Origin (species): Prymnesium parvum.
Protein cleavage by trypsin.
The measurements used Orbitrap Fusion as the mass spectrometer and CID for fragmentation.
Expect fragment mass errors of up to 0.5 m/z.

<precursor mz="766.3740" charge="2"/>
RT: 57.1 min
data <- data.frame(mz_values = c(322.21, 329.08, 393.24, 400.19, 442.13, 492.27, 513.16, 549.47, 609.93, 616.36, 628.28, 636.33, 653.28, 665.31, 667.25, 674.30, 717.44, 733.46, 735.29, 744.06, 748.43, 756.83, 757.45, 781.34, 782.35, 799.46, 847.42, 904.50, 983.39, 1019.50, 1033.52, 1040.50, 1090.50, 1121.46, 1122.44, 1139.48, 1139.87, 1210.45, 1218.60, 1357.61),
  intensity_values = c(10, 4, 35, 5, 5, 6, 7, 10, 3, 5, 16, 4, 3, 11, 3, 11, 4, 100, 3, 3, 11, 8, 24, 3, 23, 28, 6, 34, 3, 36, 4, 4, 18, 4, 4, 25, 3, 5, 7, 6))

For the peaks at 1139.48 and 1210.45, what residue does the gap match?
Subtraction gives 70.97, which matches the residue mass of alanine (A) (71.04).

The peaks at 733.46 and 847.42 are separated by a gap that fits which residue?
The gap comes to 113.96. The residue that fits is asparagine (N), residue mass 114.04.

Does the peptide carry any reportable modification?
No, none to report.

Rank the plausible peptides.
{"IAEQADGNPSGVAFR": "99%"}

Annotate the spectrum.
mz,ion
322.21,y2+
393.24,y3+
492.27,y4+
549.47,y5+
636.33,y6+
733.46,y7+
847.42,y8+
904.50,y9+
1019.50,y10+
1090.50,y11+
1218.60,y12+
609.93,y12++
674.30,y13++
442.13,b4+
513.16,b5+
628.28,b6+
799.46,b8+
983.39,b10+
1040.50,b11+
1139.48,b12+
1210.45,b13+
1357.61,b14+
665.31,y13-H2O++
667.25,b7-H2O+
781.34,b8-H2O+
782.35,b8-NH3+
1121.46,b12-H2O+
757.45,parent-H2O++

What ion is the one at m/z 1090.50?
The identity of the m/z 1090.50 peak is y11+: the last 11 residues (ADGNPSGVAFR), charge 1+.

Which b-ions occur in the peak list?
b4, b5, b6, b8, b10, b11, b12, b13 and b14.